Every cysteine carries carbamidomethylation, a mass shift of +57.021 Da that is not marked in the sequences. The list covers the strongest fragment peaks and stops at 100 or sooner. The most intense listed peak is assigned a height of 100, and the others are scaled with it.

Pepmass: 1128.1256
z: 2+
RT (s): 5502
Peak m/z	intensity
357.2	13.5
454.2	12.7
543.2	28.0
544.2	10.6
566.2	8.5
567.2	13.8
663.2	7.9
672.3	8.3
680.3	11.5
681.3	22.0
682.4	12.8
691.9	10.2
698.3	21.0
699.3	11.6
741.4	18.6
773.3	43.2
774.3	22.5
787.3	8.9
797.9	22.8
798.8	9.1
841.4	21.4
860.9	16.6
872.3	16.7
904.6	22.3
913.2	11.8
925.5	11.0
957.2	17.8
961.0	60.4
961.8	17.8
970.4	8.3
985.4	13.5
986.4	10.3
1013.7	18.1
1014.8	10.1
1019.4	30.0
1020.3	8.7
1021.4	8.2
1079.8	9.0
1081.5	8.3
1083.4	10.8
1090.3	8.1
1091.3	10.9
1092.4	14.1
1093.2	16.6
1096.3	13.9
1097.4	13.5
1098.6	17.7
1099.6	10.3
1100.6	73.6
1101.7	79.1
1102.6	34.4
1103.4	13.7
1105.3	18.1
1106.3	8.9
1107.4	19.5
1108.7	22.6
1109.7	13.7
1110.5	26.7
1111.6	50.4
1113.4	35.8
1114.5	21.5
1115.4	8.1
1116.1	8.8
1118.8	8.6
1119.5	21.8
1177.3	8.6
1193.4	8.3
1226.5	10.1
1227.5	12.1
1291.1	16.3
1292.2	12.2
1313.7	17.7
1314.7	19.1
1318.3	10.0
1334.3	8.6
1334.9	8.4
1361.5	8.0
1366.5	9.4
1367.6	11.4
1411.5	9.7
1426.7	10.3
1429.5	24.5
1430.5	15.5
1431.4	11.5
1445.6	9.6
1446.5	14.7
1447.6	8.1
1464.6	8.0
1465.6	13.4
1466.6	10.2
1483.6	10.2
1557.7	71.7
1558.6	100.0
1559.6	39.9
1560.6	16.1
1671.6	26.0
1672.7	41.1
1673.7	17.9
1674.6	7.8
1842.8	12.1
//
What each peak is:
357.2,y3 +PIK
543.2,y4 +W
672.3,y5 +E
773.3,y6 +T
872.3,y7 +V
985.4,y8 +L
1113.4,y9 +Q
1226.5,y10 +I
1313.7,y11 +S
1557.7,y13 +PF
1671.6,y14 +N
957.2,y17++ +AGL
1013.7,y18++ +L
698.3,b7
454.2,b5-NH3
566.2,b6-H2O
567.2,b6-NH3
680.3,b7-H2O
681.3,b7-NH3
1366.5,b13-NH3
1464.6,b14-H2O
1465.6,b14-NH3
544.2,y4 13C
682.4,b7-NH3 13C
699.3,b7 13C
774.3,y6 13C
986.4,y8 13C
1114.5,y9 13C
1466.6,b14-NH3 13C
ID: QTLAGLNPFSIQLVTEWPIK
Probability: 99%
Modifications: none; Molecular formula: C106H167N25O29; Monoisotopic mass: 2254.2362 Da; Intensity explained: 29%; Bond coverage: 13 of 19; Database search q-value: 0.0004; Measured neutral mass: 2254.237 Da; Order not shown by the fragments: Q1-T2, A4-L6, P8-F9, P18-K20

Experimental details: The peptides result from digestion with trypsin. Fragmentation type: CID. Expect fragment mass errors of up to 0.5 m/z.